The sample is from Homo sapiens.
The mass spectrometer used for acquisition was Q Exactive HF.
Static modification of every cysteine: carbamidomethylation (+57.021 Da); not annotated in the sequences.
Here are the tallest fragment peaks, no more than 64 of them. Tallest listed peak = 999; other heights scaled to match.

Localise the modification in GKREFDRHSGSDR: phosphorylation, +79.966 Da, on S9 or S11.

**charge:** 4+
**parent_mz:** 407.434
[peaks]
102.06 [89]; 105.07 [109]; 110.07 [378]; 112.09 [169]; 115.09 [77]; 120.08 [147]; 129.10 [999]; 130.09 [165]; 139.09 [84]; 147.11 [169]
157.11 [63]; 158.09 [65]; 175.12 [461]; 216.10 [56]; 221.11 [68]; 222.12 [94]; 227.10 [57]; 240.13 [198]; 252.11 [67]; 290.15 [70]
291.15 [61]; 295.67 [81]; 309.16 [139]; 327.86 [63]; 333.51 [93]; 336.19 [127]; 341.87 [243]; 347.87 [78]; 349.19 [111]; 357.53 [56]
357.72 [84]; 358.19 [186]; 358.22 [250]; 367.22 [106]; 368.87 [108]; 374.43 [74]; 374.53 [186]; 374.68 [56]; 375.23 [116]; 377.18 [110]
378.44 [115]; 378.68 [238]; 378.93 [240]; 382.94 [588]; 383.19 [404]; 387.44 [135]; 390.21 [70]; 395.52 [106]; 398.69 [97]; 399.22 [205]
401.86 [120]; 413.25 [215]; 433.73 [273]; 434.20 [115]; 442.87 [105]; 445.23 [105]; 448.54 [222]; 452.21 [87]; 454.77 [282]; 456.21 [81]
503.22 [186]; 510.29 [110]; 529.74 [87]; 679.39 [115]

A fit to y3 at 377.18 and y4 at 434.20 is obtained with S9 and not with S11. The position is S9, as in GKREFDRHS(+79.97)GSDR.

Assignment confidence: strong
Marked peaks: [(102.06, "immonium E"), (110.07, "immonium H"), (112.09, "immonium R-NH3"), (120.08, "immonium F"), (157.11, "y1-H2O"), (158.09, "y1-NH3"), (175.12, "y1"), (252.11, "y5-H3PO4(2+)"), (290.15, "y2"), (377.18, "y3"), (382.94, "precursor-H3PO4(4+)"), (383.19, "precursor-H3PO4(4+) M+1"), (398.69, "y7-H3PO4(2+)"), (434.20, "y4"), (445.23, "b7(2+)"), (456.21, "y8-H3PO4(2+)"), (503.22, "y5-H3PO4"), (529.74, "y9-H3PO4(2+)")]